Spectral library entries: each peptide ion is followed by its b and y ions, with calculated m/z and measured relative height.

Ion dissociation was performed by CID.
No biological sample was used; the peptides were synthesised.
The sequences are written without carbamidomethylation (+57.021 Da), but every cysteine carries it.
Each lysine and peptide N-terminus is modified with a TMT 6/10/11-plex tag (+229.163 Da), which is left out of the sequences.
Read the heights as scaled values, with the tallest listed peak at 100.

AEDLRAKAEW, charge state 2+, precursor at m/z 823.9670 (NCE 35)
301.207	5	b1
430.250	12	b2
495.290	1	y6(2+)
545.277	90	b3
551.832	100	y7(2+)
609.346	18	y8(2+)
621.882	21	b7(2+)
657.401	19	b8(2+)
658.361	5	b4
673.867	2	y9(2+)
721.922	87	b9(2+)
762.435	8	y4
814.462	27	b5
833.472	10	y5
885.499	2	b6
989.573	5	y6
1102.657	90	y7
1217.684	9	y8
1313.794	1	b8
1346.727	3	y9

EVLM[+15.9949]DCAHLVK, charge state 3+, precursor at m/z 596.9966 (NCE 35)
359.213	9	b1
363.247	25	y4(2+)
376.276	38	y1
398.766	3	y5(2+)
458.281	4	b2
475.344	100	y2
478.781	26	y6(2+)
536.295	4	y7(2+)
571.365	12	b3
588.428	48	y3
601.281	33	b8(2+)
657.823	49	b9(2+)
666.354	2	y9(2+)
707.357	21	b10(2+)
715.888	3	y10(2+)
718.401	5	b4
725.487	16	y4
796.524	3	y5
833.428	21	b5
993.458	4	b6
1064.495	21	b7

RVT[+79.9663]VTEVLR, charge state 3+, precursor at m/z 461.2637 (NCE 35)
175.119	21	y1
194.139	8	y3(2+)
243.174	6	b2(2+)
258.661	1	y4(2+)
288.203	7	y2
309.184	3	y5(2+)
333.681	100	b3(2+)
358.719	3	y6(2+)
383.215	5	b4(2+)
386.271	6	b1
387.271	28	y3
433.739	16	b5(2+)
449.226	22	y7(2+)
485.340	2	b2
498.260	28	b6(2+)
516.314	31	y4
547.794	24	b7(2+)
604.336	23	b8(2+)
617.362	55	y5
716.430	55	y6
765.422	12	b4
996.513	1	y8

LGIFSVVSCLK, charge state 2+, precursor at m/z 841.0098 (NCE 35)
343.254	32	b1
376.276	45	y1
400.276	54	b2
489.360	24	y2
513.360	79	b3
584.833	2	y8(2+)
649.390	41	y3
660.428	53	b4
736.422	98	y4
747.460	56	b5
835.491	39	y5
846.529	27	b6
934.559	29	y6
945.597	63	b7
1021.591	63	y7
1032.629	22	b8
1168.660	100	y8
1192.660	10	b9
1281.744	11	y9
1305.744	22	b10
1338.765	55	y10

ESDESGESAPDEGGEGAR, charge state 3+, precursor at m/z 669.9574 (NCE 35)
303.178	3	y3
432.220	3	y4
444.196	60	y9(2+)
479.715	10	y10(2+)
489.242	3	y5
523.231	8	y11(2+)
546.263	8	y6
561.272	24	b3
587.752	2	y12(2+)
616.263	5	y13(2+)
690.314	5	b4
777.346	5	b5
781.814	2	y16(2+)
790.333	2	y8
834.368	3	b6
887.385	100	y9
958.422	3	y10
963.410	8	b7
1045.454	2	y11
1050.443	3	b8
1121.480	25	b9

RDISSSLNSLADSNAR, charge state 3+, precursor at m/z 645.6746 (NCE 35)
193.639	1	b1(2+)
246.156	1	y2
251.153	12	b2(2+)
307.695	2	b3(2+)
351.211	3	b4(2+)
360.199	3	y3
386.271	2	b1
394.727	4	b5(2+)
438.243	16	b6(2+)
447.231	71	y4
494.785	12	b7(2+)
501.298	8	b2
530.773	1	y10(2+)
551.806	40	b8(2+)
562.258	33	y5
595.322	42	b9(2+)
614.382	3	b3
617.805	2	y12(2+)
633.295	48	y6
651.864	18	b10(2+)
687.383	29	b11(2+)
701.414	2	b4
744.896	100	b12(2+)
746.379	44	y7
788.446	6	b5
833.411	30	y8
845.434	10	b14(2+)
875.478	6	b6
880.952	6	b15(2+)
947.454	23	y9
988.562	8	b7
1060.538	3	y10
1102.605	4	b8
1147.570	2	y11
1189.637	2	b9
1434.718	3	y14

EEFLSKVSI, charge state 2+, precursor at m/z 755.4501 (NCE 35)
359.213	14	b1
488.255	29	b2
576.347	2	y8(2+)
596.853	51	b6(2+)
635.324	21	b3
646.387	100	b7(2+)
675.460	15	y4
689.903	67	b8(2+)
748.408	10	b4
762.492	16	y5
835.440	8	b5
875.576	15	y6
1022.645	24	y7
1151.687	15	y8

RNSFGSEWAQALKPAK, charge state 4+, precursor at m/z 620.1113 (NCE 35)
272.686	2	y3(2+)
367.711	2	b4(2+)
376.276	12	y1
386.271	3	b1
396.222	2	b5(2+)
428.952	1	y8(3+)
439.738	4	b6(2+)
447.313	2	y2
451.315	16	y4(2+)
490.978	7	y9(3+)
504.259	36	b7(2+)
507.857	16	y5(2+)
533.992	3	y10(3+)
543.376	23	y6(2+)
544.366	64	y3
563.003	5	y11(3+)
582.010	3	y12(3+)
587.346	7	b3
597.299	26	b8(2+)
607.405	36	y7(2+)
631.033	2	y13(3+)
632.817	16	b9(2+)
642.924	28	y8(2+)
645.360	100	b13(3+)
677.711	3	b14(3+)
696.847	26	b10(2+)
698.058	8	y15(3+)
701.390	5	b15(3+)
732.365	21	b11(2+)
734.415	2	b4
735.964	20	y9(2+)
788.907	14	b12(2+)
791.436	1	b5
800.485	4	y10(2+)
844.001	3	y11(2+)
872.512	2	y12(2+)
878.468	1	b6
901.624	1	y4
946.046	2	y13(2+)
967.536	2	b13(2+)
1007.511	4	b7
1085.745	2	y6
1193.590	1	b8
1264.627	2	b9

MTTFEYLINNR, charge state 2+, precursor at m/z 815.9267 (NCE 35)
289.162	6	y2
315.190	1	y5(2+)
361.211	40	b1
403.205	10	y3
461.243	2	y7(2+)
462.258	25	b2
516.289	13	y4
534.777	5	y8(2+)
563.306	22	b3
585.301	4	y9(2+)
629.373	19	y5
635.825	1	y10(2+)
710.374	34	b4
792.436	97	y6
839.417	100	b5
921.479	37	y7
1002.480	79	b6
1068.547	46	y8
1115.564	80	b7
1169.595	52	y9
1228.649	47	b8
1270.643	89	y10
1342.691	14	b9
1456.734	18	b10

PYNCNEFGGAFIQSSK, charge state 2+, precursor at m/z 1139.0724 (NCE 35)
376.276	18	y1
463.308	25	y2
490.286	19	b2
533.808	1	y8(2+)
550.340	51	y3
604.329	27	b3
678.398	55	y4
764.360	19	b4
791.482	43	y5
837.411	1	y13(2+)
878.403	30	b5
894.433	2	y14(2+)
938.551	56	y6
1007.445	100	b6
1009.588	24	y7
1066.609	33	y8
1123.631	49	y9
1154.514	36	b7
1211.535	28	b8
1268.557	29	b9
1270.699	82	y10
1339.594	54	b10
1399.742	20	y11
1486.662	54	b11
1513.785	21	y12
1599.746	49	b12
1673.815	18	y13
1727.805	35	b13
1787.858	16	y14
1814.837	11	b14
1901.869	11	b15
1950.922	7	y15

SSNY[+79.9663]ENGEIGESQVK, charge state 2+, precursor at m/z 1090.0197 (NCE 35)
317.202	2	b1
376.276	42	y1
404.234	5	b2
475.344	19	y2
518.277	8	b3
603.403	11	y3
690.435	69	y4
761.307	13	b4
819.477	15	y5
876.499	100	y6
890.349	31	b5
931.922	3	y14(2+)
989.583	68	y7
1004.392	35	b6
1061.414	10	b7
1118.625	10	y8
1175.647	84	y9
1190.456	49	b8
1289.690	32	y10
1303.541	52	b9
1360.562	10	b10
1418.732	10	y11
1489.604	35	b11
1576.637	4	b12
1661.762	7	y12
1704.695	7	b13
1775.805	7	y13
1803.764	32	b14
1862.837	8	y14

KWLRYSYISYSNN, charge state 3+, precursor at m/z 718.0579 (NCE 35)
247.104	3	y2
294.218	5	b1(2+)
334.136	3	y3
387.257	2	b2(2+)
443.799	2	b3(2+)
497.199	3	y4
521.850	7	b4(2+)
584.231	3	y5
587.428	15	b1
603.382	12	b5(2+)
633.791	5	y10(2+)
646.898	15	b6(2+)
690.333	19	y11(2+)
697.315	53	y6
728.429	19	b7(2+)
773.507	3	b2
783.373	2	y12(2+)
784.971	81	b8(2+)
828.487	100	b9(2+)
886.591	2	b3
910.019	68	b10(2+)
947.411	3	y8
953.535	76	b11(2+)
1010.556	66	b12(2+)

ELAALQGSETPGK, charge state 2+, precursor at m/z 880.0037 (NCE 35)
359.213	26	b1
376.276	15	y1
433.297	6	y2
472.297	31	b2
530.350	100	y3
543.334	46	b3
614.371	74	b4
631.398	42	y4
700.901	3	y12(2+)
727.455	55	b5
760.440	13	y5
847.472	18	y6
855.514	61	b6
904.494	69	y7
912.535	16	b7
999.567	11	b8
1032.552	34	y8
1128.610	31	b9
1145.636	35	y9
1216.673	32	y10
1229.657	44	b10
1287.711	17	y11
1383.732	4	b12
1400.795	14	y12